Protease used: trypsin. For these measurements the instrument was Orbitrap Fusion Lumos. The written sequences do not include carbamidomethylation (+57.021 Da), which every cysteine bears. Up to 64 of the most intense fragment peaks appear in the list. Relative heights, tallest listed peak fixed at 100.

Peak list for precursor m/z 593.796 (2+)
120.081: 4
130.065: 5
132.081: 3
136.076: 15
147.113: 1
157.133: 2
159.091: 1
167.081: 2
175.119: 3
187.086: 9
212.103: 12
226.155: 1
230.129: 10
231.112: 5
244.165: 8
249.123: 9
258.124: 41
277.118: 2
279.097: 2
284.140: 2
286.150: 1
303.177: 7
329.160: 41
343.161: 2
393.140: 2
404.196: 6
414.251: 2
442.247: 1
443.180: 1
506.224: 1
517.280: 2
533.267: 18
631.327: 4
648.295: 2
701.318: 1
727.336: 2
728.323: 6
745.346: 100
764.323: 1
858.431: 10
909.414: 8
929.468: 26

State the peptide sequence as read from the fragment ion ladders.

The precursor's neutral mass is 1185.577 Da, given m/z 593.796 and charge 2+.

y series, read from the C-terminus, starting from water plus a proton (19.018):
y1 175.119: +156.101 = R
y2 303.177: +128.058 = Q
y4 533.267: +230.090 = perhaps E + T, or M + V (order unknown)
y5 648.295: +115.028 = D
y6 745.346: +97.051 = P
y7 858.431: +113.085 = L/I
y8 929.468: +71.037 = A
From the last y ion up to MH+: 257.12 = perhaps A + W, or E + Q (order unknown)

We read the b series from the N-terminus, starting from a proton (1.007):
b2 258.124: +257.117 = perhaps A + W, or E + Q (order unknown)
b3 329.160: +71.036 = A
b4 442.247: +113.087 = L/I

These steps get as far as {257.117}ALPD{230.090}QR, leaving the gaps open. Mass does not tell L from I, so L stands for either.

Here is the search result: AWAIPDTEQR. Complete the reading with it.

257.117: AW, 257.116 by calculation
230.090: TE, 230.090 by calculation
Whole peptide: calculated 1185.578 Da, measured 1185.577.

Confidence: 99%
Fragment ions:
175.119: y1
303.177: y2
533.267: y4
648.295: y5
745.346: y6
858.431: y7
929.468: y8
258.124: b2
329.160: b3
442.247: b4
286.150: y2-NH3
727.336: y6-H2O
728.323: y6-NH3
230.129: a2
414.251: a4
443.180: internal-PDTE
159.091: imm W